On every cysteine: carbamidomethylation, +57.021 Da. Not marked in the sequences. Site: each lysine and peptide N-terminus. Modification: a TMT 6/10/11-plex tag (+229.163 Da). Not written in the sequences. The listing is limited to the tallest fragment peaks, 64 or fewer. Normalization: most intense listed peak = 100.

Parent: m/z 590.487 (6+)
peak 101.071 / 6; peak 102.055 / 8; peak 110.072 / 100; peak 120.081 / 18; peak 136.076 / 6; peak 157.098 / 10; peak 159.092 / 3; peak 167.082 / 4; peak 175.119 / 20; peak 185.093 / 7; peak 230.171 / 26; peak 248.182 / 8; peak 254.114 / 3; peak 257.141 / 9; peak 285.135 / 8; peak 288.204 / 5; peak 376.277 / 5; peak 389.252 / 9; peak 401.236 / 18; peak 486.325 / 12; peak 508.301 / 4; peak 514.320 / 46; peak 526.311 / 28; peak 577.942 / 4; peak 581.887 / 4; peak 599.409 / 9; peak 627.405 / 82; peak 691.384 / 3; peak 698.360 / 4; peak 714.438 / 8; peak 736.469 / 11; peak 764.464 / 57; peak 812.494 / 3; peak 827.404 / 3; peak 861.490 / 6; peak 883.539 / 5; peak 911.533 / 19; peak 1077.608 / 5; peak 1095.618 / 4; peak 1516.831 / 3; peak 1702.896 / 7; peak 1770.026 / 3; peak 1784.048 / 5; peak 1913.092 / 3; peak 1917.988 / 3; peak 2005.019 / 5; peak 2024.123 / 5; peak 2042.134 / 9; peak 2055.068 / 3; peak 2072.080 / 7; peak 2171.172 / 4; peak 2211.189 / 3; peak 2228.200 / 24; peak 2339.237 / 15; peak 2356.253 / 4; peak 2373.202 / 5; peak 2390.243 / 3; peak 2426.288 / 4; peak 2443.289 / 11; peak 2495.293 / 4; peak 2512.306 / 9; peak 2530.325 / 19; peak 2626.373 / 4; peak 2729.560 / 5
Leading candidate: GNLLHFPSSQGEEEKEKLEGDHTIR
ID confidence: 99%
Modified residues: only the fixed ones; Chemical formula: C146[13C]12H252N39[15N]3O49; Calculated mass: 3536.8832 Da; Matched intensity: 86%; Protein match: TP53-binding protein 1 (TP53BP1, Q12888); Protein positions: 1060-1084; Taxon: Homo sapiens
Marked peaks:
peak 101.071 / 6 imm(Q); peak 102.055 / 8 imm(E); peak 110.072 / 100 imm(H); peak 120.081 / 18 imm(F); peak 136.076 / 6 unknown; peak 157.098 / 10 internal PS-CO; peak 159.092 / 3 unknown; peak 167.082 / 4 internal PS-H2O; peak 175.119 / 20 y1; peak 185.093 / 7 internal PS; peak 230.171 / 26 intact tag; peak 248.182 / 8 unknown; peak 254.114 / 3 unknown; peak 257.141 / 9 internal HF-CO; peak 285.135 / 8 internal HF; peak 288.204 / 5 y2; peak 376.277 / 5 unknown; peak 389.252 / 9 y3; peak 401.236 / 18 b2; peak 486.325 / 12 a3; peak 508.301 / 4 y4-H2O; peak 514.320 / 46 b3; peak 526.311 / 28 y4; peak 577.942 / 4 unknown; peak 581.887 / 4 unknown; peak 599.409 / 9 a4; peak 627.405 / 82 b4; peak 691.384 / 3 unknown; peak 698.360 / 4 y6; peak 714.438 / 8 unknown; peak 736.469 / 11 a5; peak 764.464 / 57 b5; peak 812.494 / 3 unknown; peak 827.404 / 3 y7; peak 861.490 / 6 unknown; peak 883.539 / 5 a6; peak 911.533 / 19 b6; peak 1077.608 / 5 b8-H2O; peak 1095.618 / 4 b8; peak 1516.831 / 3 unknown; peak 1702.896 / 7 unknown; peak 1770.026 / 3 unknown; peak 1784.048 / 5 y11; peak 1913.092 / 3 y12; peak 1917.988 / 3 unknown; peak 2005.019 / 5 unknown; peak 2024.123 / 5 y13-H2O; peak 2042.134 / 9 y13; peak 2055.068 / 3 unknown; peak 2072.080 / 7 unknown; peak 2171.172 / 4 y14; peak 2211.189 / 3 y15-NH3; peak 2228.200 / 24 y15; peak 2339.237 / 15 y16-NH3; peak 2356.253 / 4 y16; peak 2373.202 / 5 unknown; peak 2390.243 / 3 unknown; peak 2426.288 / 4 unknown; peak 2443.289 / 11 y17; peak 2495.293 / 4 unknown; peak 2512.306 / 9 y18-H2O; peak 2530.325 / 19 y18; peak 2626.373 / 4 unknown; peak 2729.560 / 5 unknown

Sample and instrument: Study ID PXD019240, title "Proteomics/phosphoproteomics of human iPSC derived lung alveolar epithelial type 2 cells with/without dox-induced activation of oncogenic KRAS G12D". In terms of species, the sample is from Homo sapiens. The proteins were cleaved with trypsin. Acquired on Q Exactive HF-X. Note that fragments of known charge are reported as if singly charged.